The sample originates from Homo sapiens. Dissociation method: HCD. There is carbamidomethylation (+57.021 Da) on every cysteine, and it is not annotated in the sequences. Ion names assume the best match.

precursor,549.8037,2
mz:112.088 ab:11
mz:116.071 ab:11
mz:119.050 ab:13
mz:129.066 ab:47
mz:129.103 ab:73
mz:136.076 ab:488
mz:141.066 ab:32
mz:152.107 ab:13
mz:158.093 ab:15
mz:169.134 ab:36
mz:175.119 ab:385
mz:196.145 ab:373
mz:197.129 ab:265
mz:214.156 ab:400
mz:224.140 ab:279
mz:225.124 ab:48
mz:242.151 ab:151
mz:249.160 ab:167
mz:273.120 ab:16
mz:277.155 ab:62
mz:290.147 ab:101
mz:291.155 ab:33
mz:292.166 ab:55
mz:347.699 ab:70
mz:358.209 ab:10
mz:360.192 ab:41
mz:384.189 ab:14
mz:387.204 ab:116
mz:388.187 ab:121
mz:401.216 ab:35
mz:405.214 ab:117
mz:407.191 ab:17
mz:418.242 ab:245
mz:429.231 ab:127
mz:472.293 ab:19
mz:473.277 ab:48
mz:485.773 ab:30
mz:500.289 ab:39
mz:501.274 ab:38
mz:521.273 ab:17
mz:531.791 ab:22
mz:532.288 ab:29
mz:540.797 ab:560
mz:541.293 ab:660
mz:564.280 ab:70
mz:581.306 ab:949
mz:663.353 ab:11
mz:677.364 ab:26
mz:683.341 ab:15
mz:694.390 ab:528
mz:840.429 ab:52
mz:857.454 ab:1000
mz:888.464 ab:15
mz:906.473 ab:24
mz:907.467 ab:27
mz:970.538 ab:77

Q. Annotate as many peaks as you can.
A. 175.12 is y(1), 290.15 is y(2), 418.24 is y(3), 581.31 is y(4), 291.16 is y(4)^2, 694.39 is y(5), 347.70 is y(5)^2, 857.45 is y(6), 429.23 is y(6)^2, 970.54 is y(7), 485.77 is y(7)^2, 242.15 is b(2), 405.21 is b(3), 158.09 is y(1)-NH3, 273.12 is y(2)-NH3, 401.22 is y(3)-NH3, 564.28 is y(4)-NH3, 677.36 is y(5)-NH3, 840.43 is y(6)-NH3, 224.14 is b(2)-H2O, 225.12 is b(2)-NH3, 387.20 is b(3)-H2O, 388.19 is b(3)-NH3, 500.29 is b(4)-H2O, 501.27 is b(4)-NH3, 663.35 is b(5)-H2O, 906.47 is b(7)-H2O, 907.47 is b(7)-NH3, 214.16 is a(2), 540.80 is precursor-H2O^2, 541.29 is precursor-NH3^2, 249.16 is internal LY-CO, 277.16 is internal LY, 292.17 is internal YK, 407.19 is internal YKD, 112.09 is imm(R-NH3), 136.08 is imm(Y)

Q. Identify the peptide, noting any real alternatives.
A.
1. QLYIYKDR, almost certain

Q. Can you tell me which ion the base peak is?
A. The identity of the m/z 857.454 peak is y(6): the last 6 residues (YIYKDR), charge 1+.

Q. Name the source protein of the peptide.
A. 2-Hydroxyacid oxidase 1 (HAO1, Q9UJM8), residues 130 to 137.

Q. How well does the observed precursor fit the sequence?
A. The error is +5.4 ppm, given a calculated m/z of 549.8007.

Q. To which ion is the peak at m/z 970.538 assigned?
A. The peak at m/z 970.538 belongs to y(7), i.e. the last 7 residues (LYIYKDR), charge 1+.